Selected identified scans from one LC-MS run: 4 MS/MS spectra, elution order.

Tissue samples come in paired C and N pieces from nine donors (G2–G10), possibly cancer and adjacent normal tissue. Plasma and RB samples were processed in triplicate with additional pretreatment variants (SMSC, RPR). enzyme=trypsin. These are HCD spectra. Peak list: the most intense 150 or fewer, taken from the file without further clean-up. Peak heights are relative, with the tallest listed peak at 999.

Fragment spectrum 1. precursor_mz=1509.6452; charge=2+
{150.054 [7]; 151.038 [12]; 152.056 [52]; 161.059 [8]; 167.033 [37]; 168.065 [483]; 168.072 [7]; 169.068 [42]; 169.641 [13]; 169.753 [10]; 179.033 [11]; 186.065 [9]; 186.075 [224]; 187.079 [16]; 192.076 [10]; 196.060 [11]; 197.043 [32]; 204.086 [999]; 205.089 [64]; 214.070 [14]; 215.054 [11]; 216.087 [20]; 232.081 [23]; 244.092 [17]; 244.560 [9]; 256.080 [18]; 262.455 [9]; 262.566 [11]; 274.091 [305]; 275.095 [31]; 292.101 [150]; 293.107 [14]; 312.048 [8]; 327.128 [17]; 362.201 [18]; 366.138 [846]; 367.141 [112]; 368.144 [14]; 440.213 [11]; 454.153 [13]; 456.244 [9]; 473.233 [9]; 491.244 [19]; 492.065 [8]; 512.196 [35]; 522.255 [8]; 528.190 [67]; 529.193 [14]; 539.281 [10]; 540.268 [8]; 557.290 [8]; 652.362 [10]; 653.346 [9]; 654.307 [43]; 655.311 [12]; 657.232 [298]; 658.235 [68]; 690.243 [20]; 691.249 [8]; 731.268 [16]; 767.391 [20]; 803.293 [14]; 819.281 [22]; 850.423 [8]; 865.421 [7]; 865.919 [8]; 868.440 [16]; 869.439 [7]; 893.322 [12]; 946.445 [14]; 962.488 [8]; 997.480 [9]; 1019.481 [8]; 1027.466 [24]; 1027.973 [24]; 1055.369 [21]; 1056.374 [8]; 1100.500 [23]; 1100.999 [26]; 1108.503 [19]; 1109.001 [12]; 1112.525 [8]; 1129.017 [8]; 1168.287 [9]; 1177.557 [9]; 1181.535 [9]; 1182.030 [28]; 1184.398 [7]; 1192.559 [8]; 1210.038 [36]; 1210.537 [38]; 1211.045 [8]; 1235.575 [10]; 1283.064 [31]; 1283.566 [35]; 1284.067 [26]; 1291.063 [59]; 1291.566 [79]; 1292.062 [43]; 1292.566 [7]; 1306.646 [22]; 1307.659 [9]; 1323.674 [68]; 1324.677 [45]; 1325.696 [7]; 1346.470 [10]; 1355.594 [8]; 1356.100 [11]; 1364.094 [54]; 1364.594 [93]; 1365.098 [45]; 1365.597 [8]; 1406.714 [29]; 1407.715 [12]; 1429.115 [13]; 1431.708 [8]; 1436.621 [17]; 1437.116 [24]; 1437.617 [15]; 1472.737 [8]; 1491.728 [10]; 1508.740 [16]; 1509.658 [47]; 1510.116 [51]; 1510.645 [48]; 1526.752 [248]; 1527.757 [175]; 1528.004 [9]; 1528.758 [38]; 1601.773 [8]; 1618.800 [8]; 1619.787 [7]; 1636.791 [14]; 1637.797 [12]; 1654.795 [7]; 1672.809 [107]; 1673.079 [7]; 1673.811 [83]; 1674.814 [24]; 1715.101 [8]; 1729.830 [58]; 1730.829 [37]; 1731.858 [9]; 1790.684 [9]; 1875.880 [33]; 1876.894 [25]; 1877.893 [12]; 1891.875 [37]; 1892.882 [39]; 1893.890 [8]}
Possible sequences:
- IVN[+1694.6027]ETLYENTK - high, 90%
Error: +0.4 ppm
Bonds covered: 5 of 10
Order not fixed by the main ion series: I1-E4, N9-K11
Identified fragments: 362.201 -> y3, 491.244 -> y4, 654.307 -> y5, 767.391 -> y6, 868.440 -> y7, 473.233 -> y4-H2O, 168.065 -> HexNAc-2H2O oxonium, 186.075 -> HexNAc-H2O oxonium, 204.086 -> HexNAc oxonium, 274.091 -> NeuAc-H2O oxonium, 292.101 -> NeuAc oxonium, 366.138 -> HexHexNAc oxonium, 512.196 -> HexHexNAcFuc oxonium, 528.190 -> Hex2HexNAc oxonium, 657.232 -> HexHexNAcNeuAc oxonium, 946.445 -> Y3²⁺, 1027.466 -> Y4²⁺, 1108.503 -> Y5²⁺, 1323.674 -> Y0, 1526.752 -> Y1, 1672.809 -> Y1+Fuc, 1729.830 -> Y2, 1875.880 -> Y2+Fuc, 1891.875 -> Y3, 244.092 -> internal-NE, 169.068 -> HexNAc-2H2O oxonium 13C, 187.079 -> HexNAc-H2O oxonium 13C, 205.089 -> HexNAc oxonium 13C, 275.095 -> NeuAc-H2O oxonium 13C, 293.107 -> NeuAc oxonium 13C, 367.141 -> HexHexNAc oxonium 13C, 368.144 -> HexHexNAc oxonium 13C2, 529.193 -> Hex2HexNAc oxonium 13C, 655.311 -> y5 13C, 658.235 -> HexHexNAcNeuAc oxonium 13C, 869.439 -> y7 13C, 1027.973 -> Y4²⁺ 13C, 1109.001 -> Y5²⁺ 13C, 1324.677 -> Y0 13C, 1527.757 -> Y1 13C, 1528.758 -> Y1 13C2, 1673.811 -> Y1+Fuc 13C, 1674.814 -> Y1+Fuc 13C2, 1730.829 -> Y2 13C, 1876.894 -> Y2+Fuc 13C, 1877.893 -> Y2+Fuc 13C2, 1892.882 -> Y3 13C, 1893.890 -> Y3 13C2

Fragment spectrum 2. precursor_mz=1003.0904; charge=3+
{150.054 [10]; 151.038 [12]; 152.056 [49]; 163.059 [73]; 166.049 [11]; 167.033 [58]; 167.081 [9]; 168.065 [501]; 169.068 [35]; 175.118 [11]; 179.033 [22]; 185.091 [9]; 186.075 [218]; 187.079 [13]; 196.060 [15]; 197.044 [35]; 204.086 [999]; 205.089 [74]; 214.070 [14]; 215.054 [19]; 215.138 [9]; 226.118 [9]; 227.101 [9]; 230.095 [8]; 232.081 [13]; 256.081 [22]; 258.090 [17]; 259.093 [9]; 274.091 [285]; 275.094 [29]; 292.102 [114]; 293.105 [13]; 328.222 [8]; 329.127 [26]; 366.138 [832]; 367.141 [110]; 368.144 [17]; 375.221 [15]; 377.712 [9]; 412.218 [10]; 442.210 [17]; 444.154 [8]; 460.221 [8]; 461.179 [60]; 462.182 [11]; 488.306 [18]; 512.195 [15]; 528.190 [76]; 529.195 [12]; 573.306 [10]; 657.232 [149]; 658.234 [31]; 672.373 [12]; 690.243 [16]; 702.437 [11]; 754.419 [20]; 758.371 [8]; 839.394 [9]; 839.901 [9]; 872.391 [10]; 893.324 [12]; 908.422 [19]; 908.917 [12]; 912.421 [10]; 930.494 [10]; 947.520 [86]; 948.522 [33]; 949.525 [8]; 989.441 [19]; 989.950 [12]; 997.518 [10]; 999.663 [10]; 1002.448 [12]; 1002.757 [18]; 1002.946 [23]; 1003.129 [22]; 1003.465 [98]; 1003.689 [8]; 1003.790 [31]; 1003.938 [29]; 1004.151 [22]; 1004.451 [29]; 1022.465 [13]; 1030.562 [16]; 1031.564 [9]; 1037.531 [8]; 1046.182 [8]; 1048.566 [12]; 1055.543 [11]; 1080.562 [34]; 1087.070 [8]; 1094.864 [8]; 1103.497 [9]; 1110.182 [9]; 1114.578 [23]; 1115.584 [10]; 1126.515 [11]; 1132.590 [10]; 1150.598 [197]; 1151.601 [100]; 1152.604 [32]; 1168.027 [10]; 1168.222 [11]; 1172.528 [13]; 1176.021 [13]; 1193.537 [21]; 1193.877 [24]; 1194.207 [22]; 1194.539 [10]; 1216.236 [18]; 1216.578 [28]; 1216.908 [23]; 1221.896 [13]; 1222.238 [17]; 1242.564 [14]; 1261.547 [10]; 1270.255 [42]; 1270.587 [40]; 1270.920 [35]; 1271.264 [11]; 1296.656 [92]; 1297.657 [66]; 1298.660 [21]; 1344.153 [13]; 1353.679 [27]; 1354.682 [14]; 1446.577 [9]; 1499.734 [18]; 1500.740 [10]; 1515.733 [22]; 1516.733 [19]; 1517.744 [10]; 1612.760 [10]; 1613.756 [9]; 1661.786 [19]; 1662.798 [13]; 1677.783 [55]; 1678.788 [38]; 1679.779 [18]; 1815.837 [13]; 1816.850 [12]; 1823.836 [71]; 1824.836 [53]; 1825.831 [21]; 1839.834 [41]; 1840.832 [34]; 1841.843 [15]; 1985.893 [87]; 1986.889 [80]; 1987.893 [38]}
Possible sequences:
- N[+2059.7349]MTLLVEK - high, 90%
Error: -0.4 ppm
Bonds covered: 4 of 7
Order not fixed by the main ion series: N1-M2, T3-L4, E7-K8
Identified fragments: 375.221 -> y3, 488.306 -> y4, 702.437 -> y6, 573.306 -> b5, 672.373 -> b6, 329.127 -> b3-H2O, 442.210 -> b4-H2O, 168.065 -> HexNAc-2H2O oxonium, 186.075 -> HexNAc-H2O oxonium, 204.086 -> HexNAc oxonium, 274.091 -> NeuAc-H2O oxonium, 292.102 -> NeuAc oxonium, 366.138 -> HexHexNAc oxonium, 512.195 -> HexHexNAcFuc oxonium, 528.190 -> Hex2HexNAc oxonium, 657.232 -> HexHexNAcNeuAc oxonium, 947.520 -> Y0, 1150.598 -> Y1, 1296.656 -> Y1+Fuc, 1353.679 -> Y2, 1499.734 -> Y2+Fuc, 1515.733 -> Y3, 1677.783 -> Y4, 1839.834 -> Y5, 215.138 -> internal-TL, 328.222 -> internal-TLL, 169.068 -> HexNAc-2H2O oxonium 13C, 187.079 -> HexNAc-H2O oxonium 13C, 205.089 -> HexNAc oxonium 13C, 275.094 -> NeuAc-H2O oxonium 13C, 293.105 -> NeuAc oxonium 13C, 367.141 -> HexHexNAc oxonium 13C, 368.144 -> HexHexNAc oxonium 13C2, 529.195 -> Hex2HexNAc oxonium 13C, 658.234 -> HexHexNAcNeuAc oxonium 13C, 948.522 -> Y0 13C, 949.525 -> Y0 13C2, 1151.601 -> Y1 13C, 1152.604 -> Y1 13C2, 1297.657 -> Y1+Fuc 13C, 1298.660 -> Y1+Fuc 13C2, 1354.682 -> Y2 13C, 1500.740 -> Y2+Fuc 13C, 1516.733 -> Y3 13C, 1517.744 -> Y3 13C2, 1678.788 -> Y4 13C, 1679.779 -> Y4 13C2, 1840.832 -> Y5 13C, 1841.843 -> Y5 13C2

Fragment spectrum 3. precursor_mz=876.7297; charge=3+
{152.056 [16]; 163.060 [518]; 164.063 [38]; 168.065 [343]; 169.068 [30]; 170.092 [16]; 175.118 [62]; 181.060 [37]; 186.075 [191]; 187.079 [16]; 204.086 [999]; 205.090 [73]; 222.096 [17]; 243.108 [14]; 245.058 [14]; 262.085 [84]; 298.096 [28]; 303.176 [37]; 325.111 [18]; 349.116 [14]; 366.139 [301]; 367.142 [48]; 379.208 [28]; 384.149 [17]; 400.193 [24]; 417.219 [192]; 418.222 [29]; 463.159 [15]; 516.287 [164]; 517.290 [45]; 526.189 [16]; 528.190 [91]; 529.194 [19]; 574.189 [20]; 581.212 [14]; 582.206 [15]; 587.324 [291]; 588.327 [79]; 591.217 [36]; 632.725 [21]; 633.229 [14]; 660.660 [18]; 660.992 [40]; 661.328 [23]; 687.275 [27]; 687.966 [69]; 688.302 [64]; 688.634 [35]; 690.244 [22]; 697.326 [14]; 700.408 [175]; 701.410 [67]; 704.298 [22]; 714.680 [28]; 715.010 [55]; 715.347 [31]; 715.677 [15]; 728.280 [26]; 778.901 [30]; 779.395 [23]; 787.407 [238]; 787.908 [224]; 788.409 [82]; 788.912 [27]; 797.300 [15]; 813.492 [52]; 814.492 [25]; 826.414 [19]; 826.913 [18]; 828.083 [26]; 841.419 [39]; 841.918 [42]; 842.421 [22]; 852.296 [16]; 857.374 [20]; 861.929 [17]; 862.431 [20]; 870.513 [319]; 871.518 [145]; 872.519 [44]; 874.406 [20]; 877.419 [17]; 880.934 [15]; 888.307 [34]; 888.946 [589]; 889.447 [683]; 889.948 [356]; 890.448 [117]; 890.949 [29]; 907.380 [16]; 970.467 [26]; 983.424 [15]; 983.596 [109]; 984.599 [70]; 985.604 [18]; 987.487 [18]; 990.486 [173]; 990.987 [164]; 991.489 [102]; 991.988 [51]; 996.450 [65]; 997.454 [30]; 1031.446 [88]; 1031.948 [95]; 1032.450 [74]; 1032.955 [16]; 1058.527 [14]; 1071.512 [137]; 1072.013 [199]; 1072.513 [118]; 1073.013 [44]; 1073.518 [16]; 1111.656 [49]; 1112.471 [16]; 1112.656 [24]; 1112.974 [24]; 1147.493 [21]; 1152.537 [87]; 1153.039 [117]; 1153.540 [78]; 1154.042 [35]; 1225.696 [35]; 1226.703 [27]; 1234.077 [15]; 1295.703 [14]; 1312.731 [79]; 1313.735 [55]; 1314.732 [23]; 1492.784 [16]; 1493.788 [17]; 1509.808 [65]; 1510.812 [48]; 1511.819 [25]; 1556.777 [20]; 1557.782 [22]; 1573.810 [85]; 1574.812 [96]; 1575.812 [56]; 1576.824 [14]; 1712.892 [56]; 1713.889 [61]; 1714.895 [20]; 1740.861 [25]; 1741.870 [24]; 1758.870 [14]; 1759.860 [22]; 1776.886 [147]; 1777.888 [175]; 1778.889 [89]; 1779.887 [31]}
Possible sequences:
- N[+1054.3700]M[+15.9949]SNQLGLLAVNQR - high, 90%
Error: -2.7 ppm
Bonds covered: 12 of 13
Order not fixed by the main ion series: N1-M2
Identified fragments: 175.118 -> y1, 303.176 -> y2, 417.219 -> y3, 516.287 -> y4, 587.324 -> y5, 700.408 -> y6, 813.492 -> y7, 870.513 -> y8, 983.596 -> y9, 1111.656 -> y10, 1225.696 -> y11, 1312.731 -> y12, 262.085 -> b2, 349.116 -> b3, 463.159 -> b4, 591.217 -> b5, 704.298 -> b6, 874.406 -> b8, 987.487 -> b9, 1058.527 -> b10, 400.193 -> y3-NH3, 1295.703 -> y12-NH3, 245.058 -> b2-NH3, 574.189 -> b5-NH3, 687.275 -> b6-NH3, 697.326 -> b7-CH4SO, 857.374 -> b8-NH3, 970.467 -> b9-NH3, 168.065 -> HexNAc-2H2O oxonium, 186.075 -> HexNAc-H2O oxonium, 204.086 -> HexNAc oxonium, 366.139 -> HexHexNAc oxonium, 528.190 -> Hex2HexNAc oxonium, 660.660 -> Y2³⁺, 714.680 -> Y3³⁺, 787.407 -> Y0²⁺, 888.946 -> Y1²⁺, 990.486 -> Y2²⁺, 1071.512 -> Y3²⁺, 1152.537 -> Y4²⁺, 1573.810 -> Y0, 1776.886 -> Y1, 243.108 -> internal-NQ, 169.068 -> HexNAc-2H2O oxonium 13C, 187.079 -> HexNAc-H2O oxonium 13C, 205.090 -> HexNAc oxonium 13C, 367.142 -> HexHexNAc oxonium 13C, 418.222 -> y3 13C, 517.290 -> y4 13C, 529.194 -> Hex2HexNAc oxonium 13C, 588.327 -> y5 13C, 660.992 -> Y2³⁺ 13C, 661.328 -> Y2³⁺ 13C2, 701.410 -> y6 13C, 715.010 -> Y3³⁺ 13C, 715.347 -> Y3³⁺ 13C2, 715.677 -> Y3³⁺ 13C3, 787.908 -> Y0²⁺ 13C, 788.409 -> Y0²⁺ 13C2, 788.912 -> Y0²⁺ 13C3, 814.492 -> y7 13C, 871.518 -> y8 13C, 872.519 -> y8 13C2, 889.447 -> Y1²⁺ 13C, 889.948 -> Y1²⁺ 13C2, 890.448 -> Y1²⁺ 13C3, 984.599 -> y9 13C, 985.604 -> y9 13C2, 990.987 -> Y2²⁺ 13C, 991.489 -> Y2²⁺ 13C2, 991.988 -> Y2²⁺ 13C3, 1072.013 -> Y3²⁺ 13C, 1072.513 -> Y3²⁺ 13C2, 1073.013 -> Y3²⁺ 13C3, 1112.656 -> y10 13C, 1153.039 -> Y4²⁺ 13C, 1153.540 -> Y4²⁺ 13C2, 1154.042 -> Y4²⁺ 13C3, 1226.703 -> y11 13C, 1313.735 -> y12 13C, 1314.732 -> y12 13C2, 1574.812 -> Y0 13C, 1575.812 -> Y0 13C2, 1576.824 -> Y0 13C3, 1777.888 -> Y1 13C, 1778.889 -> Y1 13C2, 1779.887 -> Y1 13C3

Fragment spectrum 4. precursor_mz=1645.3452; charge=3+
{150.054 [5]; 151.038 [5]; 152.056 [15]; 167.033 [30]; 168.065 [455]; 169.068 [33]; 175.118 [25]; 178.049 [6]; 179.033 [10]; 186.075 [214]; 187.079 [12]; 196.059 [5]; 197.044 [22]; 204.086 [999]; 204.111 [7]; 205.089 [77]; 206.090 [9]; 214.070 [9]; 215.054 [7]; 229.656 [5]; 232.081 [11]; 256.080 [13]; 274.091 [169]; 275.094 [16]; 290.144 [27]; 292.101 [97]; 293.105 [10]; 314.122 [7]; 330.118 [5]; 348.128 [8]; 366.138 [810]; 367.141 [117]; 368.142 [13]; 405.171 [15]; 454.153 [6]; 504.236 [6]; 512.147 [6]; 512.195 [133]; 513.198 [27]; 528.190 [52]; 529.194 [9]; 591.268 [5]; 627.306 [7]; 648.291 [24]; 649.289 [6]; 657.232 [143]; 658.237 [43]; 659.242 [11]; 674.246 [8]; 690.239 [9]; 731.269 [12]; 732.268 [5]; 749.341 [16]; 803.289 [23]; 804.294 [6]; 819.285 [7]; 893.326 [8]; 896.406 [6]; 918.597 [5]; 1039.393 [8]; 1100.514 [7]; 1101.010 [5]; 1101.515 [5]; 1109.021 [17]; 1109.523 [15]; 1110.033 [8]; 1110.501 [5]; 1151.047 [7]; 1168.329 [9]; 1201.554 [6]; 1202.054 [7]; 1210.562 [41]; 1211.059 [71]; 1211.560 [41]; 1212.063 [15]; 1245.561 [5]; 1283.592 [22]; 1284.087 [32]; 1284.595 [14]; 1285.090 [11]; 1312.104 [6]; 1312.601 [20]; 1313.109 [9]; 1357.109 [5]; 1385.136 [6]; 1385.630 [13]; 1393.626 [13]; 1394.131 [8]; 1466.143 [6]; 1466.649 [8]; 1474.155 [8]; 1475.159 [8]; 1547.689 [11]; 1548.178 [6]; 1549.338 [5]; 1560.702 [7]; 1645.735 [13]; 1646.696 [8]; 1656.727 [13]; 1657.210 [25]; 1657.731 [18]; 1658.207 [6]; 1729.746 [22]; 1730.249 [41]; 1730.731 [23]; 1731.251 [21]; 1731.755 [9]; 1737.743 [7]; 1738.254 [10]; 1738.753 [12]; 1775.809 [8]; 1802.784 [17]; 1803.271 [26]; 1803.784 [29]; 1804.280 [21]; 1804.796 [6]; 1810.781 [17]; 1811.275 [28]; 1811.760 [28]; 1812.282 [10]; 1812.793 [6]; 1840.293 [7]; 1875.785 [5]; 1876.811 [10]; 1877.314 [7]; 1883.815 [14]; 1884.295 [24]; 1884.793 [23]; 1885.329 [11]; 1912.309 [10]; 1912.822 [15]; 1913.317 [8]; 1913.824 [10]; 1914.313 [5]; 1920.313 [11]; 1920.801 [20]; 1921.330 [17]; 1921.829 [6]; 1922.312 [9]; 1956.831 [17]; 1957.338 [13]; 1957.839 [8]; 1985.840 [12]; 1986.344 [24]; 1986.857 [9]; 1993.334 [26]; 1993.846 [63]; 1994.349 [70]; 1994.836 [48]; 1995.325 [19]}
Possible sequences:
- SLGSGGSVSQLFSN[+2715.9626]FTGSVDDR with an M+1 precursor - high, 90%
Bonds covered: 5 of 21
Order not fixed by the main ion series: S1-F15, G17-V19
Identified fragments: 175.118 -> y1, 290.144 -> y2, 405.171 -> y3, 648.291 -> y6, 749.341 -> y7, 168.065 -> HexNAc-2H2O oxonium, 186.075 -> HexNAc-H2O oxonium, 204.086 -> HexNAc oxonium, 274.091 -> NeuAc-H2O oxonium, 292.101 -> NeuAc oxonium, 366.138 -> HexHexNAc oxonium, 512.195 -> HexHexNAcFuc oxonium, 528.190 -> Hex2HexNAc oxonium, 657.232 -> HexHexNAcNeuAc oxonium, 1109.021 -> Y0²⁺, 1210.562 -> Y1²⁺, 1283.592 -> Y1+Fuc²⁺, 169.068 -> HexNAc-2H2O oxonium 13C, 187.079 -> HexNAc-H2O oxonium 13C, 205.089 -> HexNAc oxonium 13C, 206.090 -> HexNAc oxonium 13C2, 275.094 -> NeuAc-H2O oxonium 13C, 293.105 -> NeuAc oxonium 13C, 367.141 -> HexHexNAc oxonium 13C, 368.142 -> HexHexNAc oxonium 13C2, 513.198 -> HexHexNAcFuc oxonium 13C, 529.194 -> Hex2HexNAc oxonium 13C, 649.289 -> y6 13C, 658.237 -> HexHexNAcNeuAc oxonium 13C, 659.242 -> HexHexNAcNeuAc oxonium 13C2, 1109.523 -> Y0²⁺ 13C, 1110.033 -> Y0²⁺ 13C2, 1211.059 -> Y1²⁺ 13C, 1211.560 -> Y1²⁺ 13C2, 1212.063 -> Y1²⁺ 13C3, 1284.087 -> Y1+Fuc²⁺ 13C, 1284.595 -> Y1+Fuc²⁺ 13C2, 1285.090 -> Y1+Fuc²⁺ 13C3